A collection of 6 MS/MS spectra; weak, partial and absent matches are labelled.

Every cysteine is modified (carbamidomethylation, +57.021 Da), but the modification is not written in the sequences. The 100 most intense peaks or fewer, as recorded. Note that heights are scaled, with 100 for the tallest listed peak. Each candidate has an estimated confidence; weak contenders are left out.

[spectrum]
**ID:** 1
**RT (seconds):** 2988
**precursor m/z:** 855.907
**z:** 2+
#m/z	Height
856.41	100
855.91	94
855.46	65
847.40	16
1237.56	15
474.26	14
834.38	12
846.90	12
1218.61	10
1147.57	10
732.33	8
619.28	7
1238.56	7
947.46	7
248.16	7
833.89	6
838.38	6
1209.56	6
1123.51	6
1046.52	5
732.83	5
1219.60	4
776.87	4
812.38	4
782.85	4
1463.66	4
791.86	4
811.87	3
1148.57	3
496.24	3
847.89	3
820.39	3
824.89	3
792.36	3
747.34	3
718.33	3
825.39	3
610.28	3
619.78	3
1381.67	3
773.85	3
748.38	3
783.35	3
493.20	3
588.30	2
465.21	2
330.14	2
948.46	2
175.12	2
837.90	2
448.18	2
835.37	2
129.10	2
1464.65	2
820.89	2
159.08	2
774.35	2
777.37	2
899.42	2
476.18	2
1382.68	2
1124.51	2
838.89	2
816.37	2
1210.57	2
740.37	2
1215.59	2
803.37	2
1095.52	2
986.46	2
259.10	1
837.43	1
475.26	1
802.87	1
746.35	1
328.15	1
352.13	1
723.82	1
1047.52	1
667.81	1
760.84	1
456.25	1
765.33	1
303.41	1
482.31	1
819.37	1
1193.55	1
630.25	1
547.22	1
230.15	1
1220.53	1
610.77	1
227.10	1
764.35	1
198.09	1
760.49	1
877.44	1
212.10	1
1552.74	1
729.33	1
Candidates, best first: unidentified

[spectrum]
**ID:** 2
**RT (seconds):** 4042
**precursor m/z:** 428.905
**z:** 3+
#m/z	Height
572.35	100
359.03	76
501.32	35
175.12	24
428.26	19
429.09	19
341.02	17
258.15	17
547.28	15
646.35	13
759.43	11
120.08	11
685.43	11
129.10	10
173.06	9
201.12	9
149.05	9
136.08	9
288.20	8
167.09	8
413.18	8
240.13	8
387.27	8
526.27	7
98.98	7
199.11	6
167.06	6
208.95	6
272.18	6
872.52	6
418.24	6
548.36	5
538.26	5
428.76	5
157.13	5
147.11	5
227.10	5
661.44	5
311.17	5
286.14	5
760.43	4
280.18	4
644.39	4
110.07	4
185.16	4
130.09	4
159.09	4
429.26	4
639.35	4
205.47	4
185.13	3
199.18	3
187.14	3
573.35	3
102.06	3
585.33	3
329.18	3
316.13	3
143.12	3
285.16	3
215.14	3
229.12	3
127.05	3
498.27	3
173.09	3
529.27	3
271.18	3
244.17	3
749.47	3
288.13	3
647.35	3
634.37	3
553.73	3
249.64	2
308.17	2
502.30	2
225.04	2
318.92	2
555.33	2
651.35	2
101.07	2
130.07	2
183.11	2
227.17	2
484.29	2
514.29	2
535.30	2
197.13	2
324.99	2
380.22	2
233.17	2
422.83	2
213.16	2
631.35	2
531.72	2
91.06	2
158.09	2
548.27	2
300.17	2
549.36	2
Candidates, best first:
1. PEWILVEKDR (very high)
From protein: Reticulocalbin-2 (RCN2, Q14257) | Protein's organism: Homo sapiens | Order not fixed by the main ion series: P1-E2, K8-D9
What each peak is: 175.12 = y1; 418.24 = y3; 547.28 = y4; 646.35 = y5; 759.43 = y6; 380.22 = y6++; 872.52 = y7; 227.10 = b2; 413.18 = b3; 526.27 = b4; 639.35 = b5; 158.09 = y1-NH3; 529.27 = y4-H2O; 585.33 = y9-H2O++; 199.11 = a2; 498.27 = a4; 102.06 = imm(E); 159.09 = imm(W); 647.35 = y5 isotope; 760.43 = y6 isotope

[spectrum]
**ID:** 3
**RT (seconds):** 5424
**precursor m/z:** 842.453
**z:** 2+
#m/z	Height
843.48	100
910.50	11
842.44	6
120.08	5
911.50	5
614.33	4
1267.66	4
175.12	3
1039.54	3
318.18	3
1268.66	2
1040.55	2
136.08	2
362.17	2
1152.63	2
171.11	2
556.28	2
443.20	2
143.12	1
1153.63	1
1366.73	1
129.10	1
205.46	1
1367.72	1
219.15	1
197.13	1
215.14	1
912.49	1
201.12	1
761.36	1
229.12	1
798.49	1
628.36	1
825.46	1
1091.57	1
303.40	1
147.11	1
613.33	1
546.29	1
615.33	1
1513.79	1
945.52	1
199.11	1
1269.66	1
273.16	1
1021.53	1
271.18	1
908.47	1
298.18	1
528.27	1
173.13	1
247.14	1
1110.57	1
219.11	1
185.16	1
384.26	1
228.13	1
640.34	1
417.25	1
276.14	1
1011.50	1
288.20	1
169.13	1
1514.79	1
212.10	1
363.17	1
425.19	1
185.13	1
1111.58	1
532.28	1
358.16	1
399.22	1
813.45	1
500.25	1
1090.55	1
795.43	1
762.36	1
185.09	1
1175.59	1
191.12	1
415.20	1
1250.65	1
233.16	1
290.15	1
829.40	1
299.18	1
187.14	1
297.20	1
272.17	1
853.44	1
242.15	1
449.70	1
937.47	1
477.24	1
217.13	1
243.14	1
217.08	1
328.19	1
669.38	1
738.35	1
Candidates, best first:
1. AVFVDLEPTVID[-18.0106]EVR (moderate)
2. AVFVDLEPTVIDE[-18.0106]VR (very low)
What each peak is (first sequence): 175.12 = y1; 500.25 = y4; 613.33 = y5; 813.45 = y7; 910.50 = y8; 1039.54 = y9; 1152.63 = y10; 1267.66 = y11; 1366.73 = y12; 1513.79 = y13; 171.11 = b2; 318.18 = b3; 417.25 = b4; 532.28 = b5; 795.43 = y7-H2O; 1021.53 = y9-H2O; 143.12 = a2; 173.13 = internal TV-CO; 199.11 = internal PT; 201.12 = internal TV; 215.14 = internal LE-CO; 219.15 = internal VF-CO; 229.12 = internal DL; 243.14 = internal LE; 247.14 = internal VF; 298.18 = internal PTV; 328.19 = internal VDL; 358.16 = internal DLE; 362.17 = internal FVD; 120.08 = imm(F); 363.17 = internal FVD isotope; 911.50 = y8 isotope; 1040.55 = y9 isotope; 1153.63 = y10 isotope; 1268.66 = y11 isotope; 1269.66 = y11 2nd isotope; 1367.72 = y12 isotope; 1514.79 = y13 isotope

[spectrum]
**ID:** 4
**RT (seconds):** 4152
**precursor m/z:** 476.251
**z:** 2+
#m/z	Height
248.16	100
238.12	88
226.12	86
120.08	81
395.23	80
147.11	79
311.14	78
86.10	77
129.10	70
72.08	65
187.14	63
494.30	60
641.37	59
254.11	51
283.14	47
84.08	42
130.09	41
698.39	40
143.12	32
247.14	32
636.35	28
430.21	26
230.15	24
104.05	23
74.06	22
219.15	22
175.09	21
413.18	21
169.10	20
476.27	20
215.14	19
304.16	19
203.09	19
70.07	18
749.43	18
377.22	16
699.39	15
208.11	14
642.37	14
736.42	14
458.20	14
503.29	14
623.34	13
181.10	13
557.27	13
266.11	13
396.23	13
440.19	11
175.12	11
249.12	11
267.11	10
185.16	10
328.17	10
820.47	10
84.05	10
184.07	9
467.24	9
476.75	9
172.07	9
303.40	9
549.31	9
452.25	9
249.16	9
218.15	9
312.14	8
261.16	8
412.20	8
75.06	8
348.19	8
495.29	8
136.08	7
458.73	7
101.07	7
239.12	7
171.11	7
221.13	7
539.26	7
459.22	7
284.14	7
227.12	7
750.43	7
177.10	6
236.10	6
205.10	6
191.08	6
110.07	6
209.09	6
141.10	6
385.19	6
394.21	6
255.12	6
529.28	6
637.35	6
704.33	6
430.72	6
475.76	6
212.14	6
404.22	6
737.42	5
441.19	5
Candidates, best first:
1. GN[-17.0265]VGFVFTK (moderate)
What each peak is: 147.11 = y1; 248.16 = y2; 395.23 = y3; 494.30 = y4; 641.37 = y5; 698.39 = y6; 254.11 = b3; 311.14 = b4; 458.20 = b5; 557.27 = b6; 129.10 = y1-H2O; 130.09 = y1-NH3; 230.15 = y2-H2O; 377.22 = y3-H2O; 236.10 = b3-H2O; 440.19 = b5-H2O; 539.26 = b6-H2O; 226.12 = a3; 283.14 = a4; 529.28 = a6; 467.24 = parent-H2O++; 177.10 = internal GF-CO; 205.10 = internal GF; 219.15 = internal FV-CO; 221.13 = internal FT-CO; 247.14 = internal FV; 249.12 = internal FT; 304.16 = internal VGF; 348.19 = internal VFT; 394.21 = internal FVF; 72.08 = imm(V); 74.06 = imm(T); 84.08 = imm(K-NH3); 120.08 = imm(F); 227.12 = a3 isotope; 249.16 = y2 isotope; 255.12 = b3 isotope; 284.14 = a4 isotope; 312.14 = b4 isotope; 396.23 = y3 isotope; 642.37 = y5 isotope; 699.39 = y6 isotope

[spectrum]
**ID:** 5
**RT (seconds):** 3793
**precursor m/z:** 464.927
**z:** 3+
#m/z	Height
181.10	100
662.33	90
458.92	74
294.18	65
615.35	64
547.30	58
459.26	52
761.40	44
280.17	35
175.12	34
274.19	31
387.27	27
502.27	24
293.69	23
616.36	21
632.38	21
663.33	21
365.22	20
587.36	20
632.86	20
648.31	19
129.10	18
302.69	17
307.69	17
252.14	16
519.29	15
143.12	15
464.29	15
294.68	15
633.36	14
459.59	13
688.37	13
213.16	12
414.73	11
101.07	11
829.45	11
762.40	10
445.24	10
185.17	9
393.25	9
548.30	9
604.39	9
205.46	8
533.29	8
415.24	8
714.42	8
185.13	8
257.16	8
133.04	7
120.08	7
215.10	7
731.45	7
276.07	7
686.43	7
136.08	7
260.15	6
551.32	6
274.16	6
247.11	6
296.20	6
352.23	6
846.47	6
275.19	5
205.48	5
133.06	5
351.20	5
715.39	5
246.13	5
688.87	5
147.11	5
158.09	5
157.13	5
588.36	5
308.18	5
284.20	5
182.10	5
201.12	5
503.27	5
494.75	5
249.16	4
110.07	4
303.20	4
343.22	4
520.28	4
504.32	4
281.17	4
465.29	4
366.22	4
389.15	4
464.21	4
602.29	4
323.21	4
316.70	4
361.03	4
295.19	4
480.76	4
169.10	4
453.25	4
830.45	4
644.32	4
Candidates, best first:
1. QYK[+42.0470]GIVDCIVR (high)
From protein: ADP/ATP translocase 3 (SLC25A6, P12236) | Protein's organism: Homo sapiens | Order not fixed by the main ion series: K3-G4
What each peak is: 175.12 = y1; 274.19 = y2; 387.27 = y3; 547.30 = y4; 274.16 = y4++; 662.33 = y5; 761.40 = y6; 551.32 = y9++; 632.86 = y10++; 519.29 = b4; 260.15 = b4++; 632.38 = b5; 316.70 = b5++; 731.45 = b6; 846.47 = b7; 158.09 = y1-NH3; 257.16 = y2-NH3; 644.32 = y5-H2O; 445.24 = b3-NH3; 502.27 = b4-NH3; 615.35 = b5-NH3; 307.69 = b5-H2O++; 714.42 = b6-NH3; 829.45 = b7-NH3; 414.73 = b7-H2O++; 494.75 = b8-H2O++; 101.07 = a1; 604.39 = a5; 458.92 = parent-H2O+++; 185.17 = internal IV-CO; 213.16 = internal IV; 215.10 = internal VD; 276.07 = internal DC; 389.15 = internal DCI; 504.32 = internal YK[+42.0470]GI; 133.04 = imm(C(cam)); 136.08 = imm(Y); 275.19 = y2 isotope; 415.24 = b7-H2O++ isotope; 459.26 = parent-H2O+++ isotope; 459.59 = parent-H2O+++ 2nd isotope; 503.27 = b4-NH3 isotope; 548.30 = y4 isotope; 616.36 = b5-NH3 isotope; 633.36 = y10++ isotope; 663.33 = y5 isotope; 762.40 = y6 isotope; 830.45 = b7-NH3 isotope

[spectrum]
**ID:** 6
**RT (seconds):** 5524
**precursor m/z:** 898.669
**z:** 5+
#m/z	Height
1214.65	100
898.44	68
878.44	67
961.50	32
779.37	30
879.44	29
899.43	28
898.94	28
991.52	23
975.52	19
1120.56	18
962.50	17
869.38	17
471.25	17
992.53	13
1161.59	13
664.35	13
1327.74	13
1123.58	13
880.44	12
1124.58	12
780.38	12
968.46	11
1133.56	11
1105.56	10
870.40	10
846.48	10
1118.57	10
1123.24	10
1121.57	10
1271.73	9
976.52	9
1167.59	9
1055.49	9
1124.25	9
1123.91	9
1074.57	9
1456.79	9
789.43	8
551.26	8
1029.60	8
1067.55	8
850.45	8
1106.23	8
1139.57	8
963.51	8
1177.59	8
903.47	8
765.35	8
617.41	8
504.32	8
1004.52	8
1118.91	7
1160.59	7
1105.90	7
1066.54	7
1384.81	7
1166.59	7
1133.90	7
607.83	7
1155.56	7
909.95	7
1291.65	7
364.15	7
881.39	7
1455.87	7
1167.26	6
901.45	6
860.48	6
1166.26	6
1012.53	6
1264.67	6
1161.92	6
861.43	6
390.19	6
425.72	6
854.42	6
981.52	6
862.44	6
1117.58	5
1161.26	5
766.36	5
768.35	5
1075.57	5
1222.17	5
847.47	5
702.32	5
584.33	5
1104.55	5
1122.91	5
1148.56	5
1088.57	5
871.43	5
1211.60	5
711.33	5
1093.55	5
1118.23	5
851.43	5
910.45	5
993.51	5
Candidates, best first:
1. LGEHNIDVLEGNE[+14.0157]QFINAAKIITHPNFNGNTLDNDIMLIK (low)
2. LGEHNIDVLEGNEQFINAAK[+14.0157]IITHPNFNGNTLDNDIMLIK (very low)
What each peak is (first sequence): 504.32 = y4; 617.41 = y5; 846.48 = y7; 961.50 = y8; 1074.57 = y9; 861.43 = y15++; 909.95 = y16++; 551.26 = b5; 664.35 = b6; 779.37 = b7; 390.19 = b7++; 878.44 = b8; 991.52 = b9; 1120.56 = b10; 1177.59 = b11; 1291.65 = b12; 1160.59 = b21++; 1067.55 = b29+++; 1105.56 = b30+++; 901.45 = y16-NH3++; 1133.56 = y20-NH3++; 780.38 = b7 isotope; 879.44 = b8 isotope; 880.44 = b8 2nd isotope; 910.45 = y16++ isotope; 962.50 = y8 isotope; 963.51 = y8 2nd isotope; 992.53 = b9 isotope; 1075.57 = y9 isotope; 1105.90 = b30+++ isotope; 1106.23 = b30+++ 2nd isotope; 1121.57 = b10 isotope

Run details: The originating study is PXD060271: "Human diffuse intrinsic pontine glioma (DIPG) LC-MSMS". Source species: Homo sapiens. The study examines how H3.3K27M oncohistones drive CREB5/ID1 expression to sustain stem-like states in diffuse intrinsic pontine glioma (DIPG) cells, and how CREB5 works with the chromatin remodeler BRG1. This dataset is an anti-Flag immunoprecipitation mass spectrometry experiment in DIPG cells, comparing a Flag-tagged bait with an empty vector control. Whole cell lysates pulled down with anti-Flag affinity gel; eluates run on SDS-PAGE, Coomassie-stained, all bands excised and in-gel digested; LC-MS/MS on Q Exactive HF; proteins searched against human UniProt at 1% FDR. Sample conditions: material: cells; extract: anti-Flag immunoprecipitation. Digest: trypsin. Measured on Q Exactive HF (HCD).